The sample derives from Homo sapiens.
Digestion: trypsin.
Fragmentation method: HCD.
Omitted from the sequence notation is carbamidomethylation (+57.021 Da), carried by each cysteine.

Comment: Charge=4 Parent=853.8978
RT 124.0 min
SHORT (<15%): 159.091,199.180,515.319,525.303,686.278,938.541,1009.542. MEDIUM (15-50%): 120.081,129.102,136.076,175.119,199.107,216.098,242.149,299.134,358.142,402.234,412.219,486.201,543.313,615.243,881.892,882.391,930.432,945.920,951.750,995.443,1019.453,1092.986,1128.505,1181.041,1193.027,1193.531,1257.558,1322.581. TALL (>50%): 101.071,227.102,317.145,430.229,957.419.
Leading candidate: TSQLIPEMQEAFFQCQVCAHTTRVEMDR (confidence 0.90)
Molecular formula: C143H226N42O47S4; Calculated mass: 3411.5468 Da; Intensity explained: 83%; Protein: DNA replication licensing factor MCM4 (MCM4, P33991); Measured neutral mass: 3411.562 Da; Order taken from the database: T1-Q3, P6-E7, M8-Q9, C15-D27
Assigned peaks: Q immonium (101.07), F immonium (120.08), y1 (175.12), int(PE-28) (199.11), int(SQ) (216.10), int(PE) (227.10), int(QL) (242.15), b3-18 (299.13), b3 (317.15), int(PEM) (358.14), a4 (402.23), b4-18 (412.22), b4 (430.23), int(PEMQ) (486.20), a5 (515.32), b5-18 (525.30), b5 (543.31), int(PEMQE) (615.24), int(PEMQEA) (686.28), y14^2 (881.89), y14^2 13C (882.39), y15^2 (945.92), y23^3 (957.42), y16^2 (1019.45), y17^2 (1092.99), y18^2 (1128.51), y19^2 (1193.03), y19^2 13C (1193.53), y21^2 (1322.58)